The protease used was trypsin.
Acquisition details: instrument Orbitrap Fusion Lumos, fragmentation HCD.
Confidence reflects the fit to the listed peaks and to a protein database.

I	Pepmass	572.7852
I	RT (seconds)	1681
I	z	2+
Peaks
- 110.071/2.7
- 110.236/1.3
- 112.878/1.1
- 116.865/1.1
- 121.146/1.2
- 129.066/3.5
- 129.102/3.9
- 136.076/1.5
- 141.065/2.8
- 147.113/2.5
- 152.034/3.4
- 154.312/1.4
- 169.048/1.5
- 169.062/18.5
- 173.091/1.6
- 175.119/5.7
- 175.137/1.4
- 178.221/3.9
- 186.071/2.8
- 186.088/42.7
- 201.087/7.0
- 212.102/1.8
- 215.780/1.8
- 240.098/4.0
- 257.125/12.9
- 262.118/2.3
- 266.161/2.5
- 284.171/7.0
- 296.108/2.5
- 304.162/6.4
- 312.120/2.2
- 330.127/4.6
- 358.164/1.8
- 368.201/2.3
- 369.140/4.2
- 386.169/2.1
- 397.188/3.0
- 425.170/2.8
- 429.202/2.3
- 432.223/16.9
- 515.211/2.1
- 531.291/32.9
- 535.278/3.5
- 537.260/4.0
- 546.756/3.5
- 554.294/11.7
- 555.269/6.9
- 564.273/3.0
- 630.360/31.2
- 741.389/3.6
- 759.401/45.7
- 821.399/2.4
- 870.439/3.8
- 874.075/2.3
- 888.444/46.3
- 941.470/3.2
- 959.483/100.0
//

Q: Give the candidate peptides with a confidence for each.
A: GQAEEVVQER, 0.99

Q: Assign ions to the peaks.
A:
m/z 175.119: y1
m/z 304.162: y2
m/z 432.223: y3
m/z 531.291: y4
m/z 630.360: y5
m/z 759.401: y6
m/z 888.444: y7
m/z 959.483: y8
m/z 186.088: b2
m/z 257.125: b3
m/z 386.169: b4
m/z 515.211: b5
m/z 741.389: y6-H2O
m/z 870.439: y7-H2O
m/z 941.470: y8-H2O
m/z 169.062: b2-NH3
m/z 240.098: b3-NH3
m/z 369.140: b4-NH3
m/z 564.273: precursor-NH3++
m/z 173.091: AE-CO internal
m/z 201.087: AE internal
m/z 358.164: EEV internal
m/z 429.202: AEEV internal

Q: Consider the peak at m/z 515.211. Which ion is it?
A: The ion observed at m/z 515.211 is b5. It represents the first 5 residues (GQAEE), charge 1+.

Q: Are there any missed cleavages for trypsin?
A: It has none.

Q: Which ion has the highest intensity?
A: The signal at m/z 959.483 corresponds to y8, namely the last 8 residues (AEEVVQER), charge 1+.

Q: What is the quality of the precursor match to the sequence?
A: Calculation gives m/z 572.7833, hence an error of +3.3 ppm.